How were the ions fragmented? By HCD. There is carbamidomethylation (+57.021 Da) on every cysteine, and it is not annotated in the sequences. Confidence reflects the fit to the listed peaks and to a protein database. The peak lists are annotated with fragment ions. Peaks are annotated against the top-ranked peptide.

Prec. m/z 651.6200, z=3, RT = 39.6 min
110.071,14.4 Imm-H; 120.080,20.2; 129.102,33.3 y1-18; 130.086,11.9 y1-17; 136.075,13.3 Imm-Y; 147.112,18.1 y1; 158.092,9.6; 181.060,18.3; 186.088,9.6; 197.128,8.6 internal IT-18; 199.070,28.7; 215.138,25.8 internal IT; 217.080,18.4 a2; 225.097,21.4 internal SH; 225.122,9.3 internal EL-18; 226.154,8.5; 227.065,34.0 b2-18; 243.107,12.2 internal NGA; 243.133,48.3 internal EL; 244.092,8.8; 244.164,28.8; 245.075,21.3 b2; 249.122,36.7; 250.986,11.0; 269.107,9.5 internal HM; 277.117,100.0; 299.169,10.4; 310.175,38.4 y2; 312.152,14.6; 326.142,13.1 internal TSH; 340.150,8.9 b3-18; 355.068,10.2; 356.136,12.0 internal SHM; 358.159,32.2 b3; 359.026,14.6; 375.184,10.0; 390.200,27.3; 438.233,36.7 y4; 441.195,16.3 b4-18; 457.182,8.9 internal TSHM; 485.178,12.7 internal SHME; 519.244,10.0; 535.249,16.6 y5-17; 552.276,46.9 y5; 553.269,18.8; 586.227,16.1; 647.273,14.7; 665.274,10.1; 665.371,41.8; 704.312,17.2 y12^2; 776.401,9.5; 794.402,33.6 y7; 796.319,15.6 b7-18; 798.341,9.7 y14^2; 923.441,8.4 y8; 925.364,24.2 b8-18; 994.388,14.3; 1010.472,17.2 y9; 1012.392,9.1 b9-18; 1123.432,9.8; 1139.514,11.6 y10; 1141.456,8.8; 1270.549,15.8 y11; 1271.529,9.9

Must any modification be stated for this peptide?
No modification to report.

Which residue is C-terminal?
K (lysine).

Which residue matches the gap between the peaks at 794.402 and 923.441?
The match is glutamate (E): gap 129.039, residue mass 129.043.

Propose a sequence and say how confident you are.
EDITSHMESEELNGAYK, 99%

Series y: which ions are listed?
y1, y2, y4, y5, y7, y8, y9, y10, y11, y12 and y14.

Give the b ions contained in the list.
b2 and b3.

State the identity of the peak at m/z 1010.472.
m/z 1010.472 is due to y9, that is, the last 9 residues (SEELNGAYK), charge 1+.

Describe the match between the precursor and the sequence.
Taking 651.6229 as the calculated m/z, the error equals -4.5 ppm.